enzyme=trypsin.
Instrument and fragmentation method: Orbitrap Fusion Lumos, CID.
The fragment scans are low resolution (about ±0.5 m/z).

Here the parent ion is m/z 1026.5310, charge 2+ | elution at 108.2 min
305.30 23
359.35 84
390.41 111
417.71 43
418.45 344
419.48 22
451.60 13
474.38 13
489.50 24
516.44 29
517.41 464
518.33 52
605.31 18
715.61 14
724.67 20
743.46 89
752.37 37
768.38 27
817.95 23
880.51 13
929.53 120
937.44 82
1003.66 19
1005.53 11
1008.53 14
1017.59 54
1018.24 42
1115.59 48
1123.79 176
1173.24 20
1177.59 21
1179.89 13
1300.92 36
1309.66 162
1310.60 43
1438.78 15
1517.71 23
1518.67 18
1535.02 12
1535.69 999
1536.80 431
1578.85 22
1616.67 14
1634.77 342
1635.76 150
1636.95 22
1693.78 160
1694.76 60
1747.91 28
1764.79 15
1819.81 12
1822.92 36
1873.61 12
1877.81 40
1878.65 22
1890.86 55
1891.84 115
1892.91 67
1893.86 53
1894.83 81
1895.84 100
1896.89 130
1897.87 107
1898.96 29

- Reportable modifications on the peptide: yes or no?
  Yes, it is modified: a TMTpro tag on the N-terminus.

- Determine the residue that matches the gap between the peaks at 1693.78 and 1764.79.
  Between the peaks lies a gap of 71.01, matching alanine (A), for which the residue mass is 71.04.

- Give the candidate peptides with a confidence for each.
    [TMTpro]-IVPEGEWGQFMDALR (0.99)

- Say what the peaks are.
  359.35: y3 | 390.41: a1 | 418.45: b1 | 419.48: b1 iso1 | 489.50: a2 | 517.41: b2 | 518.33: b2 iso1 | 605.31: y5 | 743.46: b4 | 752.37: y6 | 768.38: y13^2 | 817.95: y14^2 | 929.53: b6 | 937.44: y8 | 1017.59: parent-H2O^2 | 1115.59: b7 | 1309.66: y11 | 1310.60: y11 iso1 | 1517.71: y13-H2O | 1535.69: y13 | 1536.80: y13 iso1 | 1578.85: b11 | 1634.77: y14 | 1635.76: y14 iso1 | 1693.78: b12 | 1694.76: b12 iso1 | 1747.91: b13-NH3 | 1764.79: b13 | 1877.81: b14 | 1878.65: b14 iso1